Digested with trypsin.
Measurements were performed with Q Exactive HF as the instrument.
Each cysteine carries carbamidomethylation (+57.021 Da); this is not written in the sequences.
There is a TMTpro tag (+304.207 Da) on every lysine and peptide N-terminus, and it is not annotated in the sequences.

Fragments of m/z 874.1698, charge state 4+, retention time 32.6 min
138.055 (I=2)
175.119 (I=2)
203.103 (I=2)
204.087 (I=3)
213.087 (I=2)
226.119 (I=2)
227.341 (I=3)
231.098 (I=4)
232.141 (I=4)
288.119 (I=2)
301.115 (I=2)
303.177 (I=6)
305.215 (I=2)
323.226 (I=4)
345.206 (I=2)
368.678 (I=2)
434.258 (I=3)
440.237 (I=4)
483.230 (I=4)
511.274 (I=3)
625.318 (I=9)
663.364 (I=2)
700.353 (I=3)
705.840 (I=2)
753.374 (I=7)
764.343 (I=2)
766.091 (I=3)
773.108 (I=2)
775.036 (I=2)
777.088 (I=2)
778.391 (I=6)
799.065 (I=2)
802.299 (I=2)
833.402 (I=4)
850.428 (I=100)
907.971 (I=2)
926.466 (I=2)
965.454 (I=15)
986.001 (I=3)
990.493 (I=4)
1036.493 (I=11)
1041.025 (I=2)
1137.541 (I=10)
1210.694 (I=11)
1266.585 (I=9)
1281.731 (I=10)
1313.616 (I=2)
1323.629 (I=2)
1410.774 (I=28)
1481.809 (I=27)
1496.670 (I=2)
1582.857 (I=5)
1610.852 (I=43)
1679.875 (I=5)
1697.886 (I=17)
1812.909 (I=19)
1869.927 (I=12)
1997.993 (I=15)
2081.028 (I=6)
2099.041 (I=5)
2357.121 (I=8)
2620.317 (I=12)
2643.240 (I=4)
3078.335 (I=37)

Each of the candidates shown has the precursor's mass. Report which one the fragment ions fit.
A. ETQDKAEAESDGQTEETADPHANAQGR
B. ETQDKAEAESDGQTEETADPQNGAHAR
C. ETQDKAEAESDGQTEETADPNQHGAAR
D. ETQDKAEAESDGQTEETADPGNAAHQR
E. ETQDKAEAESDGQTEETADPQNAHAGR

E. Matched b and y fragment ions: 24 for A, 25 for B, 24 for C, 26 for D and 28 for E.

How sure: secure, 99%
Interpreted peaks: 175.119 -> y1; 203.103 -> int TE-CO; 213.087 -> int DP; 226.119 -> int PQ; 231.098 -> int TE; 232.141 -> y2; 288.119 -> int AES; 301.115 -> int DGQ; 303.177 -> y3; 305.215 -> cleaved tag; 368.678 -> y7-NH3 2+; 434.258 -> b1; 440.237 -> y4; 483.230 -> y9 2+; 511.274 -> y5; 625.318 -> y6; 663.364 -> b3; 753.374 -> y7; 778.391 -> b4; 833.402 -> y8-NH3; 850.428 -> y8; 926.466 -> b12-H2O 2+; 965.454 -> y9; 990.493 -> b13-H2O 2+; 1036.493 -> y10; 1041.025 -> b14-H2O 2+; 1137.541 -> y11; 1210.694 -> b5; 1266.585 -> y12; 1281.731 -> b6; 1313.616 -> b19-H2O 2+; 1410.774 -> b7; 1481.809 -> b8; 1496.670 -> y14; 1582.857 -> a9; 1610.852 -> b9; 1679.875 -> b10-H2O; 1697.886 -> b10; 1812.909 -> b11; 1869.927 -> b12; 1997.993 -> b13; 2081.028 -> b14-H2O; 2099.041 -> b14; 2357.121 -> b16